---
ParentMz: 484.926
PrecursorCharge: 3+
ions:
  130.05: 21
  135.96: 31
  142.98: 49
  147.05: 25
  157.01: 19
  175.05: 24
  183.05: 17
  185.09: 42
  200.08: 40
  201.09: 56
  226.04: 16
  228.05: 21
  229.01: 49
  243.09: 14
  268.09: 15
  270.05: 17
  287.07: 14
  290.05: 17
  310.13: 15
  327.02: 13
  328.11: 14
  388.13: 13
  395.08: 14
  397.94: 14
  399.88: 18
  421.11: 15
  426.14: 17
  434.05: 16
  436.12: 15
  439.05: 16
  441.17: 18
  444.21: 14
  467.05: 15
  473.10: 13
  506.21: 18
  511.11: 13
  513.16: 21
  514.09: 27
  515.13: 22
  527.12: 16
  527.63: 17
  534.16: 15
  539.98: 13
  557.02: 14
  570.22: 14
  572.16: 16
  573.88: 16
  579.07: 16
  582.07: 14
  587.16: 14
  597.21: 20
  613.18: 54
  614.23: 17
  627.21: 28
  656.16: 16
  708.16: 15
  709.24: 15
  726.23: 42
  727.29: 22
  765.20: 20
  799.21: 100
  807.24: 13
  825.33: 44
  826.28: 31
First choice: NLATPMVIVSHDR, probability 99%
Modified residues: none | Calculated monoisotopic mass: 1451.7555 Da | Intensity explained: 24% | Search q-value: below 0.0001 | Species: Trichodesmium erythraeum | Precursor neutral mass: 1451.756 Da
Annotation: 157.01 y1-H2O+, 175.05 y1+, 200.08 a2+, 228.05 b2+, 290.05 y2+, 514.09 y4+, 527.63 y9++, 613.18 y5+, 614.23 y5+ 13C, 709.24 b7-H2O+ or y6-NH3+, 726.23 y6+, 825.33 y7+

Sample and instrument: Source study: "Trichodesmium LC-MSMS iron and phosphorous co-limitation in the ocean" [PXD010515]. Sample organism: Trichodesmium erythraeum IMS101. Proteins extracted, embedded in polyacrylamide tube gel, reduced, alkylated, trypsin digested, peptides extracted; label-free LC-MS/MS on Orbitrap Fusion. Sample details: strain: IMS101. Protease for the digest: trypsin. The measurements were made on Orbitrap Fusion. Low-resolution MS/MS; allow 0.5 m/z on fragment masses.